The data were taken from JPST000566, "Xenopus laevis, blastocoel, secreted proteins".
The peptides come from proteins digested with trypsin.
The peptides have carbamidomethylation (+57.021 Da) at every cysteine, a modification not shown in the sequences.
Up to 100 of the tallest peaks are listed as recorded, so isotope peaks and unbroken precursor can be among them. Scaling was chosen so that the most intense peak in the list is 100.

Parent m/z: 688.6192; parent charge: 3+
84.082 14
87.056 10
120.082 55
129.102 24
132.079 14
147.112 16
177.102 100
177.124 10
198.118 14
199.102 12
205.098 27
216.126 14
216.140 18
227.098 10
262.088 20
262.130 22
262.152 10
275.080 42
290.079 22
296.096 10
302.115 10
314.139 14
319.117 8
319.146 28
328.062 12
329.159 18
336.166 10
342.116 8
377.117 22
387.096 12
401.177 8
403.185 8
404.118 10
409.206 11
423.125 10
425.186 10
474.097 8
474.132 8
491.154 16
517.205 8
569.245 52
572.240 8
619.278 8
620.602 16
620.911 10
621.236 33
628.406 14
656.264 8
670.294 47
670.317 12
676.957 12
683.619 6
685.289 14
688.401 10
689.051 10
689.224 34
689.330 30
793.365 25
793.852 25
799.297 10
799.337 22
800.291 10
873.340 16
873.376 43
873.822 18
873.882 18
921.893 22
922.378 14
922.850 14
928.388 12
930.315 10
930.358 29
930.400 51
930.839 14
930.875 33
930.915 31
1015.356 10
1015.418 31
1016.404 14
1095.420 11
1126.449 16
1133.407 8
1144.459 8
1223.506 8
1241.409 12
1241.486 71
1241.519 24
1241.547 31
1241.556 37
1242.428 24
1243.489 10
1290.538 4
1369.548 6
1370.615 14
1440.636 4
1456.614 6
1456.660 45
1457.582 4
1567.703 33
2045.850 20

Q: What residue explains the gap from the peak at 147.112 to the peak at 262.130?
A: The observed gap, 115.018, agrees with the residue mass of aspartate (D), 115.027.

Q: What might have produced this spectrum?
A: GFNCESKPESEETCFDK
Estimated probability: 99%

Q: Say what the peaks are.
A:
m/z 177.102: a2
m/z 1241.486: y10
m/z 120.082: imm. F
m/z 569.245: y4
m/z 670.294: y5
m/z 275.080: internal-NC
m/z 1567.703: y13-H2O
m/z 621.236: y10(2+)
m/z 1015.418: y8
m/z 930.358: y15(2+)
m/z 319.146: b3
m/z 205.098: b2
m/z 793.365: y13(2+)
m/z 129.102: y1-H2O
m/z 262.130: y2
m/z 377.117: internal-CES
m/z 290.079: internal-CE
m/z 799.337: y6
m/z 921.893: y15-NH3(2+)
m/z 262.088: internal-TC
m/z 1126.449: y9-H2O
m/z 147.112: y1
m/z 491.154: internal-NCES
m/z 873.340: y14(2+)
m/z 84.082: imm. K-NH3
m/z 314.139: internal-PES
m/z 685.289: y11(2+)
m/z 928.388: y7
m/z 409.206: y3
m/z 87.056: imm. N
m/z 227.098: internal-PE
m/z 404.118: internal-NCE
m/z 302.115: b3-NH3
m/z 423.125: internal-CFD
m/z 1144.459: y9
m/z 1223.506: y10-H2O
m/z 1456.614: y12
m/z 1369.548: y11

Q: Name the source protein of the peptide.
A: Fibronectin (fn1, Q91740), residues 87 to 103; number of other genes with the same peptide: 3.